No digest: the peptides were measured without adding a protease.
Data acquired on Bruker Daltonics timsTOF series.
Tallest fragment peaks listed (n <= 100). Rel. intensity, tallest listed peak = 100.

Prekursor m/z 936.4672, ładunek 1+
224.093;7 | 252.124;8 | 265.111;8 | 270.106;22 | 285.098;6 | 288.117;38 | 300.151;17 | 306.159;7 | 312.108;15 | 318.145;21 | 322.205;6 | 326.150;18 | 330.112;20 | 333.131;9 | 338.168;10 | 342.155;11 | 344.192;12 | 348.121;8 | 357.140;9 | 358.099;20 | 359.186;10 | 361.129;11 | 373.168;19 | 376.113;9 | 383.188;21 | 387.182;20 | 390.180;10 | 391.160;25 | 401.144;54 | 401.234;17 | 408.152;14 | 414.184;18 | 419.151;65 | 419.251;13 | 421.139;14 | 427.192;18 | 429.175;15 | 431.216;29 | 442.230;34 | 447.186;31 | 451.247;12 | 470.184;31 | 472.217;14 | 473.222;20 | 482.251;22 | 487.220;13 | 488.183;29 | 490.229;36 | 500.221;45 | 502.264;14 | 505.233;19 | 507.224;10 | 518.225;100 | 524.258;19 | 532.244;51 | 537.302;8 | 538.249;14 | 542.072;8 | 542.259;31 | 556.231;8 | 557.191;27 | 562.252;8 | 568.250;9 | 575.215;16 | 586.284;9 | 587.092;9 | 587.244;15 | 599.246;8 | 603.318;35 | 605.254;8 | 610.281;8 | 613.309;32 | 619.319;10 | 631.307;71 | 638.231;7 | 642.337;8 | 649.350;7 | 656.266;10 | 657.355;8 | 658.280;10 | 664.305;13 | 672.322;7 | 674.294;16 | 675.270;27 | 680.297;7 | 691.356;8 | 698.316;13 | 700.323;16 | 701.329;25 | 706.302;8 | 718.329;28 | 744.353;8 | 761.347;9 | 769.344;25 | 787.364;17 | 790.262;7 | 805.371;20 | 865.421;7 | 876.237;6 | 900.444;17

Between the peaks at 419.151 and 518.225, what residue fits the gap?
Delta = 99.074; match: valine (V) (residue mass 99.068).

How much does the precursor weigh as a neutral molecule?
The calculation (m/z − 1.00728) × 1 returns 935.460 Da.

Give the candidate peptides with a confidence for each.
1. AESMVLSSL	99%

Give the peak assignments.
288.117 -> b3, 306.159 -> y3, 318.145 -> int(SMV), 330.112 -> int(ESM-H2O), 344.192 -> int(MVL), 348.121 -> int(ESM), 391.160 -> a4, 401.144 -> b4-H2O, 401.234 -> y4-H2O, 419.151 -> b4, 419.251 -> y4, 447.186 -> int(ESMV), 490.229 -> a5, 500.221 -> b5-H2O, 518.225 -> b5, 603.318 -> a6, 613.309 -> b6-H2O, 631.307 -> b6, 649.350 -> y6, 700.323 -> b7-H2O, 718.329 -> b7, 787.364 -> b8-H2O, 805.371 -> b8, 865.421 -> y8

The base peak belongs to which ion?
The peak at m/z 518.225 is b5: the first 5 residues (AESMV), charge 1+.

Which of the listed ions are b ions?
b3, b4, b5, b6, b7 and b8.

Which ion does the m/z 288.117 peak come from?
m/z 288.117, ion b3, the first 3 residues (AES), charge 1+.

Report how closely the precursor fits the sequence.
The theoretical m/z is 936.4707, which gives an error of -3.7 ppm.